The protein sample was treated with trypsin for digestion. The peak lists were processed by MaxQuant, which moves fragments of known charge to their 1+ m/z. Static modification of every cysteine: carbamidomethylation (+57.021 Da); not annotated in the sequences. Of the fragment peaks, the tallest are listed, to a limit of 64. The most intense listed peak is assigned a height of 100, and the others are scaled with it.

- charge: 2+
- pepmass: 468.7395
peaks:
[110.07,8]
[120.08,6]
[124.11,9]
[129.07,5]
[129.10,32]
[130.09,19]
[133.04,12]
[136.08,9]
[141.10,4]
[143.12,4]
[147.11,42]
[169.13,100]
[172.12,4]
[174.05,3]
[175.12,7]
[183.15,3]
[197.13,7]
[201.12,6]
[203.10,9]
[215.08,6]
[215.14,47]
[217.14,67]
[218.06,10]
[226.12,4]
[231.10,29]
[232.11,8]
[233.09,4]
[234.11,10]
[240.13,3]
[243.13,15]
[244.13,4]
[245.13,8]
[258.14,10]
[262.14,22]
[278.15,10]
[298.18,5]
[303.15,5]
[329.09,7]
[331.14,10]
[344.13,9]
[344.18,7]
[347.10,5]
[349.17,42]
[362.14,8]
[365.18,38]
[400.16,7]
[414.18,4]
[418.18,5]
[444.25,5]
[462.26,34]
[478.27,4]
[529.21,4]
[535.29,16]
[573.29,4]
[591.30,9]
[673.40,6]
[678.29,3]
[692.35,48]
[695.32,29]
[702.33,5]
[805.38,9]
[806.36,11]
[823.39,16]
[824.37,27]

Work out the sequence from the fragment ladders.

The precursor ion at m/z 468.7395 carries charge 2+, so its neutral mass is 935.464 Da.

In the y series, reading runs from the C-terminus and begins at water plus a proton (19.018):
y1 147.11: +128.09 = K
y2 262.14: +115.03 = D
y3 349.17: +87.03 = S
y4 462.26: +113.09 = L/I
y5 591.30: +129.04 = E
y6 692.35: +101.05 = T
y7 823.39: +131.04 = M
Last y ion to MH+: 113.08 = L/I

For the matched peptide, IMTELSDK, the calculated mass is 935.463 Da. The ladders do not distinguish L from I.

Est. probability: 0.99
Annotation: y1 at 147.11, y2 at 262.14, y3 at 349.17, y4 at 462.26, y5 at 591.30, y6 at 692.35, y7 at 823.39, b2 at 245.13, y1-H2O at 129.10, y1-NH3 at 130.09, y2-H2O at 244.13, y4-H2O at 444.25, y5-H2O at 573.29, y7-H2O at 805.38, y7-NH3 at 806.36, a2 at 217.14, internal MTE-H2O at 344.13, internal TEL at 344.18, internal MTE at 362.14